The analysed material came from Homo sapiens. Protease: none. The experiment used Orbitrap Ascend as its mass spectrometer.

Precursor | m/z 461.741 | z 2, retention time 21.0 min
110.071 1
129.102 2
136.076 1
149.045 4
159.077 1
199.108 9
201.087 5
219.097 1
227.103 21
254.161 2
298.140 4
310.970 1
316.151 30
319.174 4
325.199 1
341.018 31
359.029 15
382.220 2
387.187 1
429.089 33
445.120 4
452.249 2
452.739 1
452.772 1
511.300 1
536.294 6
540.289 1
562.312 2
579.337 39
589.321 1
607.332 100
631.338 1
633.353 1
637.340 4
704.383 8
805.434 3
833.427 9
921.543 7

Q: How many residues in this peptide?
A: 10 residues.

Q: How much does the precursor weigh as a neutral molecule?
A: Neutral mass: 921.467 Da; formula: (m/z − 1.00728) × 2.

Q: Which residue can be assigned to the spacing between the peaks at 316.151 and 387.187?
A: The gap is 71.036, which matches alanine (A), residue mass 71.037.

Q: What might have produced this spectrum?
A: RPAGPGAPEA (confidence 0.99)

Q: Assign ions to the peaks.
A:
PE-CO internal 199.108
y2-H2O 201.087
y2 219.097
PE internal 227.103
b2 254.161
y3-H2O 298.140
y3 316.151
b3 325.199
b4 382.220
y4 387.187
p-H2O++ 452.739
b6 536.294
a7 579.337
b7-H2O 589.321
b7 607.332
b8 704.383
a9 805.434
b9 833.427

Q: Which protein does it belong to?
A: Eukaryotic translation initiation factor 3 subunit B (EIF3B, P55884), residues 36 to 45.

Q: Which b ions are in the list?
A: b2, b3, b4, b6, b7, b8 and b9.